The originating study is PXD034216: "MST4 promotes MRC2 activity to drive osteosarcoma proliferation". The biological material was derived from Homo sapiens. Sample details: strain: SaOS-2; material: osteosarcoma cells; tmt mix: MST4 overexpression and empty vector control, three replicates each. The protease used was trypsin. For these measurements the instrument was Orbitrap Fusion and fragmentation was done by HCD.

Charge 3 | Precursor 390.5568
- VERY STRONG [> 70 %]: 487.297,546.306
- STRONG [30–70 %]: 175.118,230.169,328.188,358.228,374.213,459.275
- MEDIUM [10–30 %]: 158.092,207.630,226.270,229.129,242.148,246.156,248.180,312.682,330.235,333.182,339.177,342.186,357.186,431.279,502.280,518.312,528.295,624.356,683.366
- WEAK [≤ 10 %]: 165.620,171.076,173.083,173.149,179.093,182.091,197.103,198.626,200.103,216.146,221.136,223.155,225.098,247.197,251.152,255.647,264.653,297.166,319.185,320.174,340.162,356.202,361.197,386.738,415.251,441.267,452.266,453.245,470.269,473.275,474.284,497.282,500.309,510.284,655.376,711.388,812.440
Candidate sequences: {"[TMT6plex]-QTSHLQAR": "99%"}
Modified residues: a TMT 6/10/11-plex tag on the N-terminus
Elemental formula: C46[13C]4H85N16[15N]O15
Monoisotopic mass: 1168.6516 Da
Mass error: -2.6 ppm
Cleavages seen: 7 of 7
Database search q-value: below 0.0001
Observed mass: 1168.649 Da
Residues whose order the peaks leave open: none
Assigned peaks: 158.09 [y1-NH3], 175.12 [y1], 197.10 [internal-SH-CO], 200.10 [internal-QA], 223.16 [internal-HL-CO], 225.10 [internal-SH], 229.13 [y2-NH3], 230.17 [cleaved tag], 242.15 [internal-LQ], 246.16 [y2], 251.15 [internal-HL], 312.68 [y5 2+], 330.24 [a1], 333.18 [b4-H2O 2+], 342.19 [b4 2+], 356.20 [y3-H2O], 357.19 [y3-NH3], 358.23 [b1], 374.21 [y3], 431.28 [a2], 441.27 [b2-H2O], 459.28 [b2], 470.27 [y4-NH3], 487.30 [y4], 518.31 [a3], 528.30 [b3-H2O], 546.31 [b3], 624.36 [y5], 683.37 [b4], 711.39 [y6], 812.44 [y7]